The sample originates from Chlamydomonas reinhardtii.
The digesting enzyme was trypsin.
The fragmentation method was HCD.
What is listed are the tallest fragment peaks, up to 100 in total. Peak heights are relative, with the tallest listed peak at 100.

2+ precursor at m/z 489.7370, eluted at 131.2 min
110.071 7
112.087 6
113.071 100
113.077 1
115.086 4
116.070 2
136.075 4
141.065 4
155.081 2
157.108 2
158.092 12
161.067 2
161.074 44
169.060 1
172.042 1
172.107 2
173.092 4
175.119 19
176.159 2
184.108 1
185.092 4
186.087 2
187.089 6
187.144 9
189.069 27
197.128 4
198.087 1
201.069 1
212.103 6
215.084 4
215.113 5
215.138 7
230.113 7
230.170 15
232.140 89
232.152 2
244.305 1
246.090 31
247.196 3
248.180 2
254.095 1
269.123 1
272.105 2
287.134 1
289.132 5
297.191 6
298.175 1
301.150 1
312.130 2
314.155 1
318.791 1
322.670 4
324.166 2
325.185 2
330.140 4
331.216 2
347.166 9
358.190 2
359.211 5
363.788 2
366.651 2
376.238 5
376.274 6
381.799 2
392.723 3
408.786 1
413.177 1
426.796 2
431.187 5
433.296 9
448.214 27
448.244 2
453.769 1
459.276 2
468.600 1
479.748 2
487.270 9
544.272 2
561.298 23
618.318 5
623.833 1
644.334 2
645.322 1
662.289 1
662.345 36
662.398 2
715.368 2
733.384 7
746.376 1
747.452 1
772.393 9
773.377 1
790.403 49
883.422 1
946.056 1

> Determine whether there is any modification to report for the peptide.
The answer is no.

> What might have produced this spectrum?
GMGATLTDGR
Confidence: 0.99

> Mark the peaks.
112.087 is imm(R-17), 155.081 is internal AT-18, 157.108 is y1-18, 158.092 is y1-17, 161.074 is a2, 173.092 is internal AT, 175.119 is y1, 187.144 is internal TL-28, 189.069 is b2, 197.128 is internal TL-18, 212.103 is internal GAT-18, 215.113 is y2-17, 215.138 is internal TL, 230.113 is internal GAT, 232.140 is y2, 246.090 is b3, 322.670 is y6-18(2+), 330.140 is y3-17, 347.166 is y3, 358.190 is y7-18(2+), 431.187 is y4-17, 448.214 is y4, 544.272 is y5-17, 561.298 is y5, 644.334 is y6-18, 645.322 is y6-17, 662.345 is y6, 715.368 is y7-18, 733.384 is y7, 772.393 is y8-18, 773.377 is y8-17, 790.403 is y8

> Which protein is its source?
Uncharacterized protein (CHLRE_02g144450v5, A8J0T8), residues 184 to 193.

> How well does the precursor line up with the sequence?
The theoretical value, m/z 489.7373, yields a relative error of -0.6 ppm.